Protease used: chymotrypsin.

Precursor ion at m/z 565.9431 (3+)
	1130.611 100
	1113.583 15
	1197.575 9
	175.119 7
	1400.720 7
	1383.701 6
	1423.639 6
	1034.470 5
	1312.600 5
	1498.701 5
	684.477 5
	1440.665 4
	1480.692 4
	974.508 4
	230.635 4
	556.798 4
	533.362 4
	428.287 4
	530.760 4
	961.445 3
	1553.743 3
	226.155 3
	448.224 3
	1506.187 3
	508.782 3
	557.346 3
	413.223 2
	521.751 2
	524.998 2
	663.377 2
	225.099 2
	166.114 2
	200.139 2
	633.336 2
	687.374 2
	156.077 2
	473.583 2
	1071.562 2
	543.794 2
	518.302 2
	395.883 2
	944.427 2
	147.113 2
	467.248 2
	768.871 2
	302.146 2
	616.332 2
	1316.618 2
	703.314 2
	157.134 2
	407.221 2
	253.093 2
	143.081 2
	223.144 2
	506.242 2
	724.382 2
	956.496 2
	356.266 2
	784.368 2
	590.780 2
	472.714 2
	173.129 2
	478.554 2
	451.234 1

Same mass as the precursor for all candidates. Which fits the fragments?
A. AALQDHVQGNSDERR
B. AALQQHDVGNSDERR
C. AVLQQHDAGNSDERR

Which one? A, AALQDHVQGNSDERR. The b and y ion matches total 10 for A, 7 for B and 3 for C.

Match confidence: 0.99
Labelled peaks:
mz,ion
1197.575,y10
175.119,y1
1423.639,y12-NH3
1312.600,y11
1440.665,y12
230.635,y3++
530.760,y9++
961.445,y8
1553.743,y13
521.751,y9-H2O++
166.114,y2++
944.427,y8-NH3
143.081,b2
590.780,y10-NH3++
472.714,y8-NH3++